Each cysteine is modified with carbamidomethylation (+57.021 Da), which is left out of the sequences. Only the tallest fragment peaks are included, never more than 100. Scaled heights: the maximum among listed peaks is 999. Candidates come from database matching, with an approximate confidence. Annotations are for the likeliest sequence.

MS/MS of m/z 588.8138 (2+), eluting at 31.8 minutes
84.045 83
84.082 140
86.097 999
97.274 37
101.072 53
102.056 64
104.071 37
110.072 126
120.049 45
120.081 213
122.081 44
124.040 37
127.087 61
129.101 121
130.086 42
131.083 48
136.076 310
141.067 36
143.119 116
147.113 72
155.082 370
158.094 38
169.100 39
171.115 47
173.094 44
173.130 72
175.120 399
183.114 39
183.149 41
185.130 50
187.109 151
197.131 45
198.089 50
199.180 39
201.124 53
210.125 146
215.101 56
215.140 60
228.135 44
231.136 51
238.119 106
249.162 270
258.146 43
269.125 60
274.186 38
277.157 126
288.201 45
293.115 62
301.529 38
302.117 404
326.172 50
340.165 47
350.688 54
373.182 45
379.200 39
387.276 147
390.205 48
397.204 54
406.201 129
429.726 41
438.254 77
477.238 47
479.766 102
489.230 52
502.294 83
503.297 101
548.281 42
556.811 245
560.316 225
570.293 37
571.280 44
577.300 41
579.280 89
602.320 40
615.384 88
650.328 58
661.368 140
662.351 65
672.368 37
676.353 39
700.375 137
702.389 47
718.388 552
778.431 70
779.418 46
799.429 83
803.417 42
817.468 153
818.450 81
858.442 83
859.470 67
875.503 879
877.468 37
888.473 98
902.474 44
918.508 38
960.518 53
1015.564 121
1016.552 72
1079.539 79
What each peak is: y1 175.12, y2 274.19, y3 387.28, y4 502.29, y5 615.38, y6 778.43, y7 875.50, y7^2 438.25, y9 1079.54, b2 155.08, b3 302.12, y1-17 158.09, y9-64 1015.56, b3-64 238.12, a2 127.09, p-64^2 556.81, internal PYLDI 602.32, immonium L/I 86.10, immonium Y 136.08
Match: PGM[Oxidation]PYLDIVR
Assignment confidence: high
Monoisotopic mass: 1175.6009 Da | Precursor error: +10.3 ppm | Matched intensity: 42% | Bonds covered: 9 of 9 | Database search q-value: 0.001 | Protein match: Delta-aminolevulinic acid dehydratase (ALAD, P13716) | Position in protein: 253-262 | Residues the ladder does not order: none

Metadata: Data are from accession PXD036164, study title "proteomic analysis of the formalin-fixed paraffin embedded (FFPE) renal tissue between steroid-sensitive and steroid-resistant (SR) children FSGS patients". Derived from Homo sapiens. Sample details: material: kidney biopsy, formalin-fixed paraffin-embedded; clinical group: focal segmental glomerulosclerosis (children). Proteins were digested with trypsin. Instrument and fragmentation method: Q Exactive HF, HCD.